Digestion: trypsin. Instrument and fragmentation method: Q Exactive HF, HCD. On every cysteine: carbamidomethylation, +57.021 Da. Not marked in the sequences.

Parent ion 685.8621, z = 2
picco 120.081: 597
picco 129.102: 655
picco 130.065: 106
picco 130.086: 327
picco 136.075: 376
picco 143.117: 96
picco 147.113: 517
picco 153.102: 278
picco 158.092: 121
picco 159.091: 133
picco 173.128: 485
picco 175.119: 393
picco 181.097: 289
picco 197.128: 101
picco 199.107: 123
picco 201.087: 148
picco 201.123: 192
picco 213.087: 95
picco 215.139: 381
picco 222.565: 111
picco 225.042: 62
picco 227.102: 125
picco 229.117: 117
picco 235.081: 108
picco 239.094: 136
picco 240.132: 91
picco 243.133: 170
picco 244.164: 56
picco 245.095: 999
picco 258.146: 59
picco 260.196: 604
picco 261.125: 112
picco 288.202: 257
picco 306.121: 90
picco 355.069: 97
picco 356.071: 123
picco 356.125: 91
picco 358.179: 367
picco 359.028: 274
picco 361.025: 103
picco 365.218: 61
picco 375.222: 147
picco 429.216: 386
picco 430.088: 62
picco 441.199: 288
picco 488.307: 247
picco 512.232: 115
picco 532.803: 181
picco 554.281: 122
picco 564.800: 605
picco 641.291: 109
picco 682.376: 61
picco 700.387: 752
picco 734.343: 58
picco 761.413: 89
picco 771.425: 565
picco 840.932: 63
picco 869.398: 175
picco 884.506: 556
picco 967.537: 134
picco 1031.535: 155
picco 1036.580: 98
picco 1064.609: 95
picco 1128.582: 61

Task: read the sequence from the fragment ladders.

The precursor ion (m/z 685.8621, charge 2+) has a neutral mass of 1369.710 Da.

y series | from C-terminus | start H2O + H+ (19.018):
y1 147.113: +128.095 = K
y2 260.196: +113.083 = L/I
y3 375.222: +115.026 = D
y4 488.307: +113.085 = L/I
y6 700.387: +212.080 = a gap that may be D + P (this step gives no order)
y7 771.425: +71.038 = A
y8 884.506: +113.081 = L/I
y9 1031.535: +147.029 = M(+15.99)
y10 1128.582: +97.047 = P
What is left from the last y ion to MH+: 242.13 = a gap that may be E + L/I, or K + N (this step gives no order)

Partial sequence: (242.13 Da)PM(+15.99)LA(212.080 Da)LDLK. Mass does not tell L from I, so L stands for either.

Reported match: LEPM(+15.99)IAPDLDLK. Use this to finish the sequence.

LE weighs 242.127, for the gap of 242.13.
PD weighs 212.080, for the gap of 212.080.
Peptide mass: 1369.716 Da (calculated).

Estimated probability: 0.99
Matched peaks: 129.10 = y(1)-H2O; 130.09 = y(1)-NH3; 147.11 = y(1); 215.14 = a(2); 243.13 = b(2); 260.20 = y(2); 358.18 = internal PM(+15.99)I; 375.22 = y(3); 429.22 = internal PM(+15.99)IA; 441.20 = internal PDLD; 488.31 = y(4); 532.80 = y(10)-CH4SO^2; 554.28 = internal PDLDL; 564.80 = y(10)^2; 641.29 = internal PM(+15.99)IAPD; 682.38 = y(6)-H2O; 700.39 = y(6); 771.43 = y(7); 884.51 = y(8); 967.54 = y(9)-CH4SO; 1031.54 = y(9); 1128.58 = y(10)